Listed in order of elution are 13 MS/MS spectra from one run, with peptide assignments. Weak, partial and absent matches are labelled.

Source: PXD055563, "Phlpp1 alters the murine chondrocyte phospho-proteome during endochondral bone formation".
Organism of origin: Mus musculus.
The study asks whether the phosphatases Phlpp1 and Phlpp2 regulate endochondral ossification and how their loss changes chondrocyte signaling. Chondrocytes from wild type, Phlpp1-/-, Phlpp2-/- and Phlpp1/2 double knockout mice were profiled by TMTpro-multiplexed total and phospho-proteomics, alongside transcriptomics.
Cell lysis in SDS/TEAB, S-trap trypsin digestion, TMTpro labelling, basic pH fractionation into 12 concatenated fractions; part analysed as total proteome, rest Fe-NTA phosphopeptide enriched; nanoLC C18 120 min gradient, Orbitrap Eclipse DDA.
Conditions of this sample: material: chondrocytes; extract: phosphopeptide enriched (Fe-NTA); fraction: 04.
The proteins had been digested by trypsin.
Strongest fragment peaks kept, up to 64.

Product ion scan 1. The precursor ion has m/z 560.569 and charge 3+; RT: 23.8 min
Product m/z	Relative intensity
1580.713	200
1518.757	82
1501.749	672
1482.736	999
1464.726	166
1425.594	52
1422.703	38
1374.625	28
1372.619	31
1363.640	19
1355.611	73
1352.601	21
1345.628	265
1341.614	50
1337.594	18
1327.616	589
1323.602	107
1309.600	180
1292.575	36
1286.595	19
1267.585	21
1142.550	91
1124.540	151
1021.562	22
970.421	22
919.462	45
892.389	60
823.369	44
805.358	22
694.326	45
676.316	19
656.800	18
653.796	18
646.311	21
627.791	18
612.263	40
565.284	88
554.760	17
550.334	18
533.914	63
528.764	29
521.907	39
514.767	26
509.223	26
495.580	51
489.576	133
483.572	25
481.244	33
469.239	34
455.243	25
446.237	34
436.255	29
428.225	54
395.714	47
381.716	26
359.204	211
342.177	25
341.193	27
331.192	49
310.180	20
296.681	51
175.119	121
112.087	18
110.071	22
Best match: (tmtpro)-MRS(ph)EEHS(ph)PSR, 0.99
Modified residues: a TMTpro tag on the N-terminus, phosphorylation on S3 and phosphorylation on S7; Elemental formula: C55[13C]7H105N19[15N]2O27P2S; Monoisotopic mass: 1678.6860 Da; Cleavages seen: 5 of 9
Assigned peaks:
175.12 → y1
359.20 → y3
436.26 → b1
296.68 → b2^2+
509.22 → b5^2+
341.19 → y3-H2O
342.18 → y3-NH3
428.23 → y4-H3PO4
565.28 → y5-H3PO4
694.33 → y6-H3PO4
823.37 → y7-H3PO4
331.19 → b3-H3PO4^2+
395.71 → b4-H3PO4^2+
919.46 → b5-H3PO4
528.76 → b6-H3PO4^2+
612.26 → b7-H3PO4^2+
110.07 → immonium H
112.09 → immonium R-NH3

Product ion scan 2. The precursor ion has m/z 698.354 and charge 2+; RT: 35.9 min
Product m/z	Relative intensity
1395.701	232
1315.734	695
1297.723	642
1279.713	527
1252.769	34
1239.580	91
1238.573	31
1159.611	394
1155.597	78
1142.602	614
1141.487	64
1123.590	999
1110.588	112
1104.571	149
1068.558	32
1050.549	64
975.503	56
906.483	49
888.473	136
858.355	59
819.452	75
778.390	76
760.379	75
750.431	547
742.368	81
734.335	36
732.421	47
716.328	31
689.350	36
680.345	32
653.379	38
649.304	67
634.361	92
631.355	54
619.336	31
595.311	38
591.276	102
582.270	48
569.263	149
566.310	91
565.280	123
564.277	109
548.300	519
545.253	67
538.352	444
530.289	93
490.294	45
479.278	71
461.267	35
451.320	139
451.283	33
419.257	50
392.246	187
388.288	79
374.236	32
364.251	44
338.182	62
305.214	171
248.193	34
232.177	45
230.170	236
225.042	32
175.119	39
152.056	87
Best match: (tmtpro)-SSS(ph)PDSK(tmtpro), 0.99
Modified residues: a TMTpro tag on the N-terminus, phosphorylation on S3 and a TMTpro tag on K7; Elemental formula: C43[13C]14H97N10[15N]4O23P; Monoisotopic mass: 1394.6940 Da; Cleavages seen: 6 of 6
Assigned peaks:
451.32 → y1
538.35 → y2
653.38 → y3
750.43 → y4
392.25 → b1
479.28 → b2
858.36 → b5
732.42 → y4-H2O
819.45 → y5-H3PO4
906.48 → y6-H3PO4
461.27 → b2-H2O
548.30 → b3-H3PO4
760.38 → b5-H3PO4
364.25 → a1
451.28 → a2
689.35 → precursor-H2O^2+
1395.70 → precursor
305.21 → whole tag

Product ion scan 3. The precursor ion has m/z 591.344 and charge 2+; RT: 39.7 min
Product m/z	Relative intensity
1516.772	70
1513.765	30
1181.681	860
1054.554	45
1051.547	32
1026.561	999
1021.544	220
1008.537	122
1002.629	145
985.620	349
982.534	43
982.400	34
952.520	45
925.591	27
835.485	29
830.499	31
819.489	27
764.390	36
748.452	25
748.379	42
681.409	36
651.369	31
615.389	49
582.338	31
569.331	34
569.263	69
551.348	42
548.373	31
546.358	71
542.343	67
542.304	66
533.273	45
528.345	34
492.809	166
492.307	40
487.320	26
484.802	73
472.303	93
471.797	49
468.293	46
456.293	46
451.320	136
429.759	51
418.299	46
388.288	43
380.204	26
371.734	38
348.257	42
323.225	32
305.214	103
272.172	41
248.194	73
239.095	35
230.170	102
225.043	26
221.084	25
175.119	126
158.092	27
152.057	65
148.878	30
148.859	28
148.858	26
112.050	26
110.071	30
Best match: (tmtpro)-LQTTATSR, 0.90
Modified residues: a TMTpro tag on the N-terminus; Elemental formula: C43[13C]7H89N13[15N]2O17; Monoisotopic mass: 1180.6736 Da; Cleavages seen: 5 of 7
Assigned peaks:
175.12 → y1
764.39 → y7
418.30 → b1
546.36 → b2
748.45 → b4
819.49 → b5
158.09 → y1-NH3
528.35 → b2-H2O
582.34 → precursor-H2O^2+
1181.68 → precursor
305.21 → whole tag

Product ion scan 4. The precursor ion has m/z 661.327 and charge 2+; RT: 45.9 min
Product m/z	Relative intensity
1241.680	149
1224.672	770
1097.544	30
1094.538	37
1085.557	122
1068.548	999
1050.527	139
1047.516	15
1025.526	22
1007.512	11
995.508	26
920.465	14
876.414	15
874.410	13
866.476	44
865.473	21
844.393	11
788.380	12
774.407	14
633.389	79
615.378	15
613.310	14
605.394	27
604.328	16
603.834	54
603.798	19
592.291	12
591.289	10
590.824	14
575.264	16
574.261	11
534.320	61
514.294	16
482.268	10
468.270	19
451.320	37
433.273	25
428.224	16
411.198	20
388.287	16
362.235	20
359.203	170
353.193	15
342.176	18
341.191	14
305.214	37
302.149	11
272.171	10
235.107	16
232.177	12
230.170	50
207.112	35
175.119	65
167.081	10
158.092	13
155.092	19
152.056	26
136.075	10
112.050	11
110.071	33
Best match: (tmtpro)-GATVYS(ph)PSR, 0.99
Modified residues: a TMTpro tag on the N-terminus and phosphorylation on S6; Elemental formula: C48[13C]7H90N13[15N]2O20P; Monoisotopic mass: 1320.6400 Da; Cleavages seen: 6 of 8
Assigned peaks:
175.12 → y1
359.20 → y3
362.24 → b1
433.27 → b2
534.32 → b3
633.39 → b4
158.09 → y1-NH3
341.19 → y3-H2O
342.18 → y3-NH3
428.22 → y4-H3PO4
591.29 → y5-H3PO4
615.38 → b4-H2O
865.47 → b6-H3PO4
605.39 → a4
136.08 → immonium Y
305.21 → whole tag

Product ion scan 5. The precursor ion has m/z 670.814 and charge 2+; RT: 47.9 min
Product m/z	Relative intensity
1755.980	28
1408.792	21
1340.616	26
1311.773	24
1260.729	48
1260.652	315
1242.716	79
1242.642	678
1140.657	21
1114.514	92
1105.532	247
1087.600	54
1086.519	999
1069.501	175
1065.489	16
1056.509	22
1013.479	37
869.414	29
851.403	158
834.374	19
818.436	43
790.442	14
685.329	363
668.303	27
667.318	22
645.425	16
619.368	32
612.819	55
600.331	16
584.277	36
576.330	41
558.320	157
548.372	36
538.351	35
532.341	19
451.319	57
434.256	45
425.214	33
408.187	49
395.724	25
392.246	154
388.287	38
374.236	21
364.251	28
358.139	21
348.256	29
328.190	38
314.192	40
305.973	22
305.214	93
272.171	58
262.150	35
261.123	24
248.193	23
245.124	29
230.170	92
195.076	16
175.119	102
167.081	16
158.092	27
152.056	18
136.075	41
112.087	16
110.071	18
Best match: (tmtpro)-SPS(ph)PYYSR, 0.98
Modified residues: a TMTpro tag on the N-terminus and phosphorylation on S3; Elemental formula: C51[13C]7H87N12[15N]2O20P; Monoisotopic mass: 1339.6134 Da; Cleavages seen: 5 of 7
Assigned peaks:
175.12 → y1
262.15 → y2
425.21 → y3
685.33 → y5
392.25 → b1
158.09 → y1-NH3
245.12 → y2-NH3
408.19 → y3-NH3
667.32 → y5-H2O
668.30 → y5-NH3
851.40 → y7-H3PO4
558.32 → b3-H3PO4
818.44 → b5-H3PO4
364.25 → a1
1340.62 → precursor
112.09 → immonium R-NH3
136.08 → immonium Y
305.21 → whole tag

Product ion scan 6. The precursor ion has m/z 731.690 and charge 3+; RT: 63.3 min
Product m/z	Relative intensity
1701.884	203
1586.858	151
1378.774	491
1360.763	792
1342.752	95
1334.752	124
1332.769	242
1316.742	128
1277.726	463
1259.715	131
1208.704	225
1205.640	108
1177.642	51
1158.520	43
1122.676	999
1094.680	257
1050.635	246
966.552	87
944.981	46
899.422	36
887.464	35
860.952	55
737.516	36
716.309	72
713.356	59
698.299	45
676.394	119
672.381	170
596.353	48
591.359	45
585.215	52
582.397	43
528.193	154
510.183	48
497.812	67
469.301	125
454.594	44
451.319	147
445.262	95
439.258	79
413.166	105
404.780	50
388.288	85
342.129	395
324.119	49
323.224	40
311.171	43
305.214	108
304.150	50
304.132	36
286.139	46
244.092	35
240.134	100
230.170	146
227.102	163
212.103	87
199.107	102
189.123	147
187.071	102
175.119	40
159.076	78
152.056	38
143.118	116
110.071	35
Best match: (tmtpro)-K(tmtpro)AEGGAS(ph)STPEDADGI, 0.50; else (tmtpro)-K(tmtpro)AEGGASST(ph)PEDADGI, 0.30; else (tmtpro)-K(tmtpro)AEGGASS(ph)TPEDADGI, 0.20
Assigned peaks for the leading candidate:
189.12 → y2
304.15 → y3
716.31 → y7
737.52 → b1
404.78 → b2^2+
469.30 → b3^2+
497.81 → b4^2+
1122.68 → b6
286.14 → y3-H2O
698.30 → y7-H2O
596.35 → b7-H3PO4^2+
860.95 → b12-H3PO4^2+
1094.68 → a6
244.09 → EGG internal
324.12 → PED-H2O internal
342.13 → PED internal
413.17 → PEDA internal
528.19 → PEDAD internal
585.22 → PEDADG internal
305.21 → whole tag

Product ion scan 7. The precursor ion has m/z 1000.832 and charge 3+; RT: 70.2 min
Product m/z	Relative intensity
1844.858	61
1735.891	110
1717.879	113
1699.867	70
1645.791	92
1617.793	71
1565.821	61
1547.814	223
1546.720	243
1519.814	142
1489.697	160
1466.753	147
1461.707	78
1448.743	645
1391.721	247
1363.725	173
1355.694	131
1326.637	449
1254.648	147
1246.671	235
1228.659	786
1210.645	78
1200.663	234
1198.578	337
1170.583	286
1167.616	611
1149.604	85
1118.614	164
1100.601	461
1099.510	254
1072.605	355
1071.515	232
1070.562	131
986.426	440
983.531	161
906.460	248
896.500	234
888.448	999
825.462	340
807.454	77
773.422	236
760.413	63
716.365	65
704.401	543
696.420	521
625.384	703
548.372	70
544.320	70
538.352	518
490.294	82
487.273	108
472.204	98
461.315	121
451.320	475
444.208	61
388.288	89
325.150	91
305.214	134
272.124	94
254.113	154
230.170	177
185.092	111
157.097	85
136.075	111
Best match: (tmtpro)-RQDS(ph)DLVQYGVTSPSSAEASSK(tmtpro), 0.99
Modified residues: a TMTpro tag on the N-terminus, phosphorylation on S4 and a TMTpro tag on K22; Elemental formula: C111[13C]14H205N30[15N]4O48P; Monoisotopic mass: 2999.4734 Da; Cleavages seen: 19 of 21
Assigned peaks:
451.32 → y1
538.35 → y2
625.38 → y3
696.42 → y4
825.46 → y5
896.50 → y6
983.53 → y7
1070.56 → y8
1167.62 → y9
1254.65 → y10
1355.69 → y11
461.32 → b1
704.40 → b3
986.43 → b5
1099.51 → b6
1198.58 → b7
1326.64 → b8
1489.70 → b9
1546.72 → b10
1645.79 → b11
807.45 → y5-H2O
1149.60 → y9-H2O
773.42 → b4-H3PO4
888.45 → b5-H3PO4
1100.60 → b7-H3PO4
1228.66 → b8-H3PO4
1391.72 → b9-H3PO4
1448.74 → b10-H3PO4
1547.81 → b11-H3PO4
1735.89 → b13-H3PO4
1071.52 → a6
1170.58 → a7
1461.71 → a9
1617.79 → a11
157.10 → GV internal
185.09 → SP internal
254.11 → SPS-H2O internal
272.12 → SPS internal
472.20 → PSSAE internal
136.08 → immonium Y
305.21 → whole tag

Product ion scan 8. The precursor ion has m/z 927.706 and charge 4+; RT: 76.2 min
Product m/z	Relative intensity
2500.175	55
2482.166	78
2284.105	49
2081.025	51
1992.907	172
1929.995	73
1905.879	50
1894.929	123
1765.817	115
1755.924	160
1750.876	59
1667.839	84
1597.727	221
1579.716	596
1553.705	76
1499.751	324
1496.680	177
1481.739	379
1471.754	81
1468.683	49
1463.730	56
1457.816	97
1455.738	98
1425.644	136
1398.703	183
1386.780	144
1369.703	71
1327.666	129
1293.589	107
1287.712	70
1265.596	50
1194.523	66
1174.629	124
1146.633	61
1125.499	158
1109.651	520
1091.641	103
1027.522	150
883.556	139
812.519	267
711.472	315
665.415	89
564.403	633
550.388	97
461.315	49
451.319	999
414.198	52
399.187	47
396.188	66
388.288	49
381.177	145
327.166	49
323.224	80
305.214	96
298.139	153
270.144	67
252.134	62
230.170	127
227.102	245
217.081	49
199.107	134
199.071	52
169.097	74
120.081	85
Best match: (tmtpro)-RHSS(ph)TGDSVGGATPATGSVSGESEPEATFLK(tmtpro), 0.35; else (tmtpro)-RHS(ph)STGDSVGGATPATGSVSGESEPEATFLK(tmtpro), 0.30; else (tmtpro)-RHSST(ph)GDSVGGATPATGSVSGESEPEATFLK(tmtpro), 0.25
Assigned peaks for the leading candidate:
451.32 → y1
564.40 → y2
711.47 → y3
812.52 → y4
883.56 → y5
1109.65 → y7
461.32 → b1
1125.50 → b7
1425.64 → b11
1496.68 → b12
1597.73 → b13
1765.82 → b15
1091.64 → y7-H2O
1027.52 → b7-H3PO4
1194.52 → b8-H2O
1293.59 → b9-H2O
1327.67 → b11-H3PO4
1398.70 → b12-H3PO4
1499.75 → b13-H3PO4
1579.72 → b13-H2O
1667.84 → b15-H3PO4
1905.88 → b17-H2O
1992.91 → b18-H2O
1468.68 → a12
169.10 → PA internal
199.07 → ES-H2O internal
199.11 → TP internal
217.08 → ES internal
227.10 → EP internal
252.13 → ATP-H2O internal
270.14 → ATP internal
298.14 → PEA internal
327.17 → GATP internal
399.19 → PEAT internal
414.20 → PATGS internal
120.08 → immonium F
305.21 → whole tag

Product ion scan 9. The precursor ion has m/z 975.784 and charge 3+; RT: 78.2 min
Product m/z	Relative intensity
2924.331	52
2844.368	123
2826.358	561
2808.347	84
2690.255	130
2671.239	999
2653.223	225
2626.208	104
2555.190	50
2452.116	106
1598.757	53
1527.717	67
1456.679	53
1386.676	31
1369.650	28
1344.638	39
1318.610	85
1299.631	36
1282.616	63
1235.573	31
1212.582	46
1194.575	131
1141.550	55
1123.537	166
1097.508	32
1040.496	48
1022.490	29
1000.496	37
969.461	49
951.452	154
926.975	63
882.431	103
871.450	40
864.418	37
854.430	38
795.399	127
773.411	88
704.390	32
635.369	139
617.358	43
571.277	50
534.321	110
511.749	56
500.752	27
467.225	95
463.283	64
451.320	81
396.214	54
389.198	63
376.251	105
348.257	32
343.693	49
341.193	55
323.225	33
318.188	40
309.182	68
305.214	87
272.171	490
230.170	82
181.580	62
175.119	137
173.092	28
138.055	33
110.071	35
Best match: (tmtpro)-ASATC(cam)SSATAAASSGLEEWTSRS(ph)PR, 0.98
Modified residues: a TMTpro tag on the N-terminus, carbamidomethylation on C5 and phosphorylation on S23; Elemental formula: C110[13C]7H191N34[15N]2O47PS; Monoisotopic mass: 2924.3296 Da; Cleavages seen: 12 of 24
Assigned peaks:
175.12 → y1
272.17 → y2
376.25 → b1
463.28 → b2
534.32 → b3
635.37 → b4
795.40 → b5
882.43 → b6
969.46 → b7
1040.50 → b8
1141.55 → b9
1212.58 → b10
341.19 → y3-H3PO4
871.45 → y7-H3PO4
1000.50 → y8-H3PO4
500.75 → y8-H3PO4^2+
1386.68 → y12-H3PO4
2452.12 → y24-H3PO4
617.36 → b4-H2O
864.42 → b6-H2O
951.45 → b7-H2O
1022.49 → b8-H2O
1123.54 → b9-H2O
1194.58 → b10-H2O
1235.57 → b22-NH3^2+
348.26 → a1
854.43 → a6
173.09 → AT internal
305.21 → whole tag

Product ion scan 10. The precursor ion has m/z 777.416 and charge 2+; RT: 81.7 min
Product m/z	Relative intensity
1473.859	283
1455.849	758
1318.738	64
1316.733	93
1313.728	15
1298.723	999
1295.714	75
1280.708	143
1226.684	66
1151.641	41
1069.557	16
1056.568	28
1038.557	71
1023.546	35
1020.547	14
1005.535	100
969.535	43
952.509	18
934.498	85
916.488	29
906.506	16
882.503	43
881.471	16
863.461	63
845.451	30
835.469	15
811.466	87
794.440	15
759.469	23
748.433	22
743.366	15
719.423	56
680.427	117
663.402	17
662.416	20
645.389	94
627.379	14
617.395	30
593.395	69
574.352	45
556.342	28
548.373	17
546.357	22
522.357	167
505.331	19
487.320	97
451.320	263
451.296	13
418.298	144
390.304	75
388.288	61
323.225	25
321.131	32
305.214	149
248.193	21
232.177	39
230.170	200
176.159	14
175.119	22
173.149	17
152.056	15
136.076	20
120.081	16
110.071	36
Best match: (tmtpro)-LS(ph)SAMSAAK(tmtpro), 0.95; else (tmtpro)-LSS(ph)AMSAAK(tmtpro), 0.05
Modified residues: a TMTpro tag on the N-terminus, phosphorylation on S2 and a TMTpro tag on K9; Elemental formula: C51[13C]14H115N12[15N]4O22PS; Monoisotopic mass: 1552.8181 Da; Cleavages seen: 8 of 8
Assigned peaks for the leading candidate:
451.32 → y1
522.36 → y2
593.40 → y3
680.43 → y4
811.47 → y5
882.50 → y6
969.54 → y7
418.30 → b1
743.37 → b4
505.33 → y2-NH3
662.42 → y4-H2O
663.40 → y4-NH3
794.44 → y5-NH3
952.51 → y7-NH3
1038.56 → y8-H3PO4
487.32 → b2-H3PO4
574.35 → b3-H3PO4
645.39 → b4-H3PO4
863.46 → b6-H3PO4
934.50 → b7-H3PO4
1005.54 → b8-H3PO4
390.30 → a1
305.21 → whole tag

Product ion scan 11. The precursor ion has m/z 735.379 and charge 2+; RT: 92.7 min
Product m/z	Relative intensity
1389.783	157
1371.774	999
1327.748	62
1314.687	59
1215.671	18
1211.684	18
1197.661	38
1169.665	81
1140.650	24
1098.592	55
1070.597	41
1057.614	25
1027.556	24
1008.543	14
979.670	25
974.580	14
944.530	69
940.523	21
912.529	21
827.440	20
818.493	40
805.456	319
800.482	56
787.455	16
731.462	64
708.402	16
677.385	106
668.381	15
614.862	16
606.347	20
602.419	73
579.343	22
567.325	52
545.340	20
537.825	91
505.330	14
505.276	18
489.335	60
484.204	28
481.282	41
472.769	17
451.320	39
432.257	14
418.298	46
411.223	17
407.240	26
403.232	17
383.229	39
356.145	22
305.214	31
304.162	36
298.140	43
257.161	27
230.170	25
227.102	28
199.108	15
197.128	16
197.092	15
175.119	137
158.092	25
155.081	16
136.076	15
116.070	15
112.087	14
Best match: (ac)-TAT(ph)LRPYLSAVR, 0.98
Modified residues: acetylation on the N-terminus and phosphorylation on T3; Elemental formula: C62H105N18O21P; Monoisotopic mass: 1468.7439 Da; Cleavages seen: 7 of 11
Assigned peaks:
175.12 → y1
432.26 → y4
545.34 → y5
708.40 → y6
805.46 → y7
403.23 → y7^2+
481.28 → y8^2+
537.83 → y9^2+
158.09 → y1-NH3
257.16 → y2-NH3
944.53 → y8-NH3
472.77 → y8-NH3^2+
1057.61 → y9-NH3
579.34 → y10-H3PO4^2+
614.86 → y11-H3PO4^2+
197.09 → b2-H2O
298.14 → b3-H3PO4
411.22 → b4-H3PO4
567.33 → b5-H3PO4
827.44 → b7-H3PO4
940.52 → b8-H3PO4
1027.56 → b9-H3PO4
1098.59 → b10-H3PO4
1197.66 → b11-H3PO4
116.07 → a1
112.09 → immonium R-NH3
136.08 → immonium Y

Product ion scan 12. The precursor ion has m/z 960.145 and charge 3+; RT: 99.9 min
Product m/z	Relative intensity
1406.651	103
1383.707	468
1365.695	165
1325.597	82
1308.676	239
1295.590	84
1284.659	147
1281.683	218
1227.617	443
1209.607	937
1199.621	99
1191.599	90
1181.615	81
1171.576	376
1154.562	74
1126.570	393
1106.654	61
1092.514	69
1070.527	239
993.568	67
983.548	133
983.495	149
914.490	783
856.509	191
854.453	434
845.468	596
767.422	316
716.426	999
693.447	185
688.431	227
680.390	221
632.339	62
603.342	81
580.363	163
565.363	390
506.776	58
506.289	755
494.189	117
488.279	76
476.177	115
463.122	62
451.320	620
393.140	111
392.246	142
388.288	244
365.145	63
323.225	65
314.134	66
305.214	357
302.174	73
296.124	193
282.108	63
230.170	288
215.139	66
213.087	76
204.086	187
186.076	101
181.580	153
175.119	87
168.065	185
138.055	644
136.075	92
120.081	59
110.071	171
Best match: (tmtpro)-SNPLES(ph)PDTVGLITSESSDNK(tmtpro), 0.99
Modified residues: a TMTpro tag on the N-terminus, phosphorylation on S6 and a TMTpro tag on K21; Elemental formula: C106[13C]14H199N26[15N]4O48P; Monoisotopic mass: 2877.4142 Da; Cleavages seen: 15 of 20
Assigned peaks:
451.32 → y1
565.36 → y2
680.39 → y3
767.42 → y4
854.45 → y5
983.50 → y6
1070.53 → y7
1171.58 → y8
1284.66 → y9
392.25 → b1
506.29 → b2
603.34 → b3
716.43 → b4
845.47 → b5
1325.60 → b9
488.28 → b2-H2O
914.49 → b6-H3PO4
1126.57 → b8-H3PO4
1227.62 → b9-H3PO4
1406.65 → b10-H2O
1383.71 → b11-H3PO4
688.43 → a4
213.09 → PD internal
215.14 → IT internal
296.12 → PDT-H2O internal
314.13 → PDT internal
305.21 → whole tag

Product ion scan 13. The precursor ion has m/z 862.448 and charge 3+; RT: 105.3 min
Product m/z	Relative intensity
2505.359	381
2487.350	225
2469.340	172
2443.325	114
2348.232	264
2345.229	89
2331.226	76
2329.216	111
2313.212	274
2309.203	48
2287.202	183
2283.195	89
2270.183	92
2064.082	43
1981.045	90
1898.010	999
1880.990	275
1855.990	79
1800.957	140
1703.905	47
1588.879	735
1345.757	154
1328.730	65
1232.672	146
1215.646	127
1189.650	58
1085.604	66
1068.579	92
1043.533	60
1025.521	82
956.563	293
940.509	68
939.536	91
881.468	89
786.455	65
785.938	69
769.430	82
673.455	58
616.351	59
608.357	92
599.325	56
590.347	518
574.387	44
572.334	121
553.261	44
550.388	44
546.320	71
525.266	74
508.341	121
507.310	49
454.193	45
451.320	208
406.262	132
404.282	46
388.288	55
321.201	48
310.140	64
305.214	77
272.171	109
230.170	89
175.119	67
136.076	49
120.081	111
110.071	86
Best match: (tmtpro)-TTTPPDS(ph)GVLFEGLGISTRPR, 0.50; else (tmtpro)-TTT(ph)PPDSGVLFEGLGISTRPR, 0.45
Assigned peaks for the leading candidate:
175.12 → y1
272.17 → y2
616.35 → y5
786.46 → y7
956.56 → y9
1085.60 → y10
1232.67 → y11
1345.76 → y12
406.26 → b1
507.31 → b2
608.36 → b3
599.33 → y5-NH3
769.43 → y7-NH3
939.54 → y9-NH3
1068.58 → y10-NH3
1215.65 → y11-NH3
1328.73 → y12-NH3
785.94 → y15-H3PO4^2+
940.51 → y18-H3PO4^2+
1981.05 → y19-H3PO4
590.35 → b3-H2O
1043.53 → b8-H3PO4
310.14 → PPD internal
120.08 → immonium F
305.21 → whole tag